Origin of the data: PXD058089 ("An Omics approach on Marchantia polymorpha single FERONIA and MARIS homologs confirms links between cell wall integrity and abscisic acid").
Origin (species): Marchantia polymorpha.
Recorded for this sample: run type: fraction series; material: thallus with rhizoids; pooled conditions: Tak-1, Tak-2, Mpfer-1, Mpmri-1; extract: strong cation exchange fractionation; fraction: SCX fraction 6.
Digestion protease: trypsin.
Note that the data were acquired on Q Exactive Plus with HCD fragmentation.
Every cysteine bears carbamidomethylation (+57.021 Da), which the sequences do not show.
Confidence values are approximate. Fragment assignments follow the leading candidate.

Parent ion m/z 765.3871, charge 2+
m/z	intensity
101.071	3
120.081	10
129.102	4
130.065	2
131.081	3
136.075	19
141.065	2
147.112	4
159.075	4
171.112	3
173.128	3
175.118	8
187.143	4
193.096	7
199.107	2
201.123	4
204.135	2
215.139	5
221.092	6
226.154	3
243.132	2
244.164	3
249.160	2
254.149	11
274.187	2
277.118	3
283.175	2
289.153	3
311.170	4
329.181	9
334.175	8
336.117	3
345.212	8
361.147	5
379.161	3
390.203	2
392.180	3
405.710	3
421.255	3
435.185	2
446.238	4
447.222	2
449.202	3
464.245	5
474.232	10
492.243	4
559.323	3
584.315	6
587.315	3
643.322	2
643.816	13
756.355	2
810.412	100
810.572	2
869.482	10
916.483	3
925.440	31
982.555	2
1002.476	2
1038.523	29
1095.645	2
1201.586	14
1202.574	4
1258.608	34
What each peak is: 810.412 is y6 | 1258.608 is y10 | 925.440 is y7 | 1038.523 is y8 | 136.075 is immonium Y | 1201.586 is y9 | 254.149 is b3-H2O | 120.081 is immonium F | 474.232 is b5-H2O | 329.181 is b4 | 175.118 is y1 | 334.175 is internal-IGY | 193.096 is internal-GY-CO | 221.092 is internal-GY | 584.315 is y4 | 215.139 is internal-TI | 159.075 is b2 | 492.243 is b5 | 311.170 is b4-H2O | 187.143 is internal-TI-CO | 405.710 is y6++ | 131.081 is a2 | 587.315 is b6-H2O | 244.164 is a3 | 449.202 is internal-GYLD | 171.112 is internal-IG | 421.255 is y3 | 392.180 is internal-YLD | 141.065 is b2-H2O | 274.187 is y2
Shortlist:
#1 GTIGYLDPEYFVR | almost certain, 99%
Modifications: none
Elemental formula: C72H104N16O21
Theoretical neutral mass: 1528.7562 Da
Error: +2.3 ppm
Bond coverage: 10 of 12
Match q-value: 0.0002
From protein: Protein kinase domain-containing protein (AXG93_2865s1050, A0A176W6P8)
Protein positions: 762-774
Species: Marchantia polymorpha
Precursor neutral mass: 1528.760 Da
Stretches of unproven order: G1-T2, P8-E9